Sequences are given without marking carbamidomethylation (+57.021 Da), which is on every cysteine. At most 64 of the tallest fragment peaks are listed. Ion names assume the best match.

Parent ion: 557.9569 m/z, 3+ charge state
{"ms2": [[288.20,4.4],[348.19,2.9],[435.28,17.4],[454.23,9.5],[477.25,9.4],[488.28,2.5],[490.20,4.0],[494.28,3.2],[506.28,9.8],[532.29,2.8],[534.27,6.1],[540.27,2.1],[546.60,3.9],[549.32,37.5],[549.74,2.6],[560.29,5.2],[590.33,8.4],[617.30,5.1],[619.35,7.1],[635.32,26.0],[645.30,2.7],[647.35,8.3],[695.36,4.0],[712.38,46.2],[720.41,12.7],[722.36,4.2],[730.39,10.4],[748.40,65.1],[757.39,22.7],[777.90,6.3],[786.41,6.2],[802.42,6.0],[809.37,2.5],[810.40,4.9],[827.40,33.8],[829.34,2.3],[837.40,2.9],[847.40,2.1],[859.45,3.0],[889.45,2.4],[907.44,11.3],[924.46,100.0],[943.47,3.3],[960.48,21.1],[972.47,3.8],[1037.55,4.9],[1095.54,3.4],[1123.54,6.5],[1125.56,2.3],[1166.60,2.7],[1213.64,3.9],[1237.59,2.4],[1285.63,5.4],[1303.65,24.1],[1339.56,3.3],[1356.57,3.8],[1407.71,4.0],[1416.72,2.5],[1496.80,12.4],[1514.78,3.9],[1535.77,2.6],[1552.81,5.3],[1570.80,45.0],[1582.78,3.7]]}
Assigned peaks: 288.20 [y2], 435.28 [y3], 454.23 [y7-NH3++], 490.20 [internal PDYN], 506.28 [b5], 532.29 [y4-NH3], 549.32 [y4], 590.33 [internal PIHEL], 617.30 [b6-H2O], 635.32 [b6], 695.36 [y5-NH3], 712.38 [y5], 720.41 [a7], 730.39 [b7-H2O], 748.40 [b7], 757.39 [y12++], 827.40 [y6], 907.44 [y7-NH3], 924.46 [y7], 960.48 [b9], 1037.55 [y8], 1095.54 [a10], 1123.54 [b10], 1166.60 [y9], 1237.59 [b11], 1285.63 [y10-H2O], 1303.65 [y10], 1416.72 [y11], 1552.81 [y13-H2O], 1570.80 [y13]
Sequence: TGPIHELPDYNFIR (0.99)
Modified residues: none | Chemical formula: C77H114N20O22 | Mass error: +4.3 ppm | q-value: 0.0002 | Observed mass: 1670.849 Da | Termini: one end was not made by the enzyme | Residues whose order the peaks leave open: I13-R14

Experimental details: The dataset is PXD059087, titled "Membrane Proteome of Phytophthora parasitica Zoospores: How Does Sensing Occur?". Organism: Phytophthora nicotianae. Experimental condition: material: zoospore flagella membrane fraction; time: zoospore stage; medium: V8 liquid medium, then 2% water agar for 7 days, zoospores released in water; extract: membrane-enriched (Mem-PER), SDS-PAGE gel band in-gel tryptic digest. Digestion: trypsin. MS/MS acquired on timsTOF Pro.